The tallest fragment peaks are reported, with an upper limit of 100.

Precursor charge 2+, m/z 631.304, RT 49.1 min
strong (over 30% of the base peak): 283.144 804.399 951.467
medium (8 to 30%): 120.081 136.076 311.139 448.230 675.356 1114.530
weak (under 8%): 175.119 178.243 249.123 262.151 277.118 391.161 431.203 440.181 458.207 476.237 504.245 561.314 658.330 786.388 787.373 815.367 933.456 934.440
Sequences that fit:
1. FYFENLWSR: high, 99%
Modified residues: none; Monoisotopic mass: 1260.5928 Da; Intensity explained: 99%; Protein match: Calcium/calmodulin-dependent protein kinase type II subunit alpha (CAMK2A, Q9UQM7); Position in protein: 397-405; Taxon: Homo sapiens
Peak identities:
175.119,y1
262.151,y2
448.230,y3
561.314,y4
675.356,y5
804.399,y6
951.467,y7
476.237,y7²⁺
1114.530,y8
311.139,b2
458.207,b3
431.203,y3-NH3
658.330,y5-NH3
786.388,y6-H2O
787.373,y6-NH3
933.456,y7-H2O
934.440,y7-NH3
283.144,a2
249.123,internal-FE-CO
277.118,internal-FE
391.161,internal-FEN
440.181,internal-YFE
504.245,internal-FENL
120.081,imm(F)
136.076,imm(Y)

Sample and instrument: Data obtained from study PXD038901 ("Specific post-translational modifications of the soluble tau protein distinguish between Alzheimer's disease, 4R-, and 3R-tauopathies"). Material from Homo sapiens was analysed. Enzyme used for proteolysis: trypsin. The spectra come from Orbitrap Fusion Lumos, and fragmentation was by HCD.